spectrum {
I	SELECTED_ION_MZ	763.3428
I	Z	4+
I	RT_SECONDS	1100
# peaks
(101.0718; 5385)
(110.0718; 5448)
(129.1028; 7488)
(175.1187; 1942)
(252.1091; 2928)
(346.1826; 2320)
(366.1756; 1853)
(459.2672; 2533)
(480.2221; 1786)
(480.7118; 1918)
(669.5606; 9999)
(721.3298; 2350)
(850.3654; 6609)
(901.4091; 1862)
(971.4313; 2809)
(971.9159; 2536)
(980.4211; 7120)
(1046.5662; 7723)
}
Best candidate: KLTDTSKDEENHEESESLQEDM[+15.9949]LGNR
Estimated confidence: tentative, 60%
Close rivals: something unlisted [tentative, 40%]
Interpreted peaks: 101.0718 is immonium Q; 110.0718 is immonium H; 175.1187 is y1+; 252.1091 is internal NH; 346.1826 is y3+; 459.2672 is y4+; 480.7118 is y8-H2O++; 721.3298 is y6+; 850.3654 is y7+; 971.9159 is b17-NH3++; 980.4211 is b17++

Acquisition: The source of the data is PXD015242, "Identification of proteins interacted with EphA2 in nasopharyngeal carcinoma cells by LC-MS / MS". The sample was sourced from Homo sapiens. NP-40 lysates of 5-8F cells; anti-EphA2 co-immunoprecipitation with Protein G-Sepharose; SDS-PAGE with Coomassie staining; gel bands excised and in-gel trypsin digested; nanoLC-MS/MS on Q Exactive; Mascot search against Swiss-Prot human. Sample conditions: strain: 5-8F nasopharyngeal carcinoma cell line; material: cell lysate; health: nasopharyngeal carcinoma; extract: anti-EphA2 co-immunoprecipitate, SDS-PAGE in-gel tryptic digest. The digest was prepared with trypsin. Instrument used: Q Exactive. Fragmentation used: HCD.